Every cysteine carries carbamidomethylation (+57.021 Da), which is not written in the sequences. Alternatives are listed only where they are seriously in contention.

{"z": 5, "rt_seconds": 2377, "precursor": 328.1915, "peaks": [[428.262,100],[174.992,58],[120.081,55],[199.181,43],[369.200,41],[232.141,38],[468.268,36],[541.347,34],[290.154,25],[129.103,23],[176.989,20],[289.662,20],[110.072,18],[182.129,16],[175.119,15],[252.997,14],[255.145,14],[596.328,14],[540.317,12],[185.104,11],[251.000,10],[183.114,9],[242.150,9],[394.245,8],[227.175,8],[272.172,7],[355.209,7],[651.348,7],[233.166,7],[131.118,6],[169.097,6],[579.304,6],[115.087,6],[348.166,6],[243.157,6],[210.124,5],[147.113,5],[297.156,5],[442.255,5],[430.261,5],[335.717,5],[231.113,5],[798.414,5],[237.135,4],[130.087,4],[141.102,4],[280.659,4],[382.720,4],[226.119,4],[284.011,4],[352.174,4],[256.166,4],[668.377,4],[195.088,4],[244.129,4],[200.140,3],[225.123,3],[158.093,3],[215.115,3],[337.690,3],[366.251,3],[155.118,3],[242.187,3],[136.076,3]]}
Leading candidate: IKKDPAQFLQVHGR
Confidence in the match: 99%
Modified residues: none | Calculated monoisotopic mass: 1635.9209 Da | Mass error: +0.1 ppm | Source protein: CLK4-associating serine/arginine rich protein (CLASRP, Q8N2M8) | Protein's organism: Homo sapiens | Observed mass: 1635.921 Da
Marked peaks: y1 (175.119) | y2 (232.141) | y3 (369.200) | y3++ (185.104) | y4 (468.268) | y5 (596.328) | y6++ (355.209) | b2 (242.187) | b4++ (243.157) | y1-NH3 (158.093) | y2-NH3 (215.115) | y3-NH3 (352.174) | y5-NH3 (579.304) | y5-NH3++ (290.154) | b7-NH3++ (382.720) | int. PAQ (297.156) | imm. H (110.072) | imm. F (120.081)

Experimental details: The sample originates from Homo sapiens. Proteolysis was carried out with trypsin. The fragments were produced by HCD.